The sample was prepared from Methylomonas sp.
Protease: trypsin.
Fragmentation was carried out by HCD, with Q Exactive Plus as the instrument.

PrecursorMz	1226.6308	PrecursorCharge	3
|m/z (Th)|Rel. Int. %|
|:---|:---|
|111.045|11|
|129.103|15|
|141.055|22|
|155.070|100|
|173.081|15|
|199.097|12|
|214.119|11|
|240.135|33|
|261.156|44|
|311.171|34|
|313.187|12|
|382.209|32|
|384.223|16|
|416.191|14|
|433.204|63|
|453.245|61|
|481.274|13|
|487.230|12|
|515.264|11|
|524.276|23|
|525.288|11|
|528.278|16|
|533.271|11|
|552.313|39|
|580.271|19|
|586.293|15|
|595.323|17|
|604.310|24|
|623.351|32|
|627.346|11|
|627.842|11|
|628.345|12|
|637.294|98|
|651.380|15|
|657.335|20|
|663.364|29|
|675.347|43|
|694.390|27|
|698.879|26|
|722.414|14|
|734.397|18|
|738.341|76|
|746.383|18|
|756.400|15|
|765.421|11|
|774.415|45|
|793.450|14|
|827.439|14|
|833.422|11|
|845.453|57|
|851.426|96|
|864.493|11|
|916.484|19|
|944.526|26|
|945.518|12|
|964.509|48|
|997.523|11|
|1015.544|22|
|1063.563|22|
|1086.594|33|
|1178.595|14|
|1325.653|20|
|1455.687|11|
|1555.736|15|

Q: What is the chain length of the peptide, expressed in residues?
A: 38 residues.

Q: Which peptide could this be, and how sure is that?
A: FGVSAAAAVAVAAPAAAAAVVEEQTEFDVILTGFGDNK - 0.99

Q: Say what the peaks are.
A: 637.294 is y6 | 851.426 is y8 | 738.341 is y7 | 433.204 is y4 | 453.245 is int(PAAAAA) | 845.453 is b10 | 964.509 is y9 | 774.415 is b9 | 261.156 is y2 | 675.347 is b8 | 311.171 is int(AAPA) | 1086.594 is b13 | 240.135 is int(AAP) | 382.209 is int(PAAAA) | 944.526 is b11 | 604.310 is b7 | 657.335 is b8-H2O | 580.271 is y5 | 129.103 is y1-H2O | 756.400 is b9-H2O | 586.293 is b7-H2O | 827.439 is b10-H2O | 1178.595 is y11 | 313.187 is int(AAAV) | 533.271 is b6 | 515.264 is b6-H2O | 833.422 is y8-H2O | 214.119 is int(AAA)

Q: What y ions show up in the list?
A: y2, y4, y5, y6, y7, y8, y9 and y11.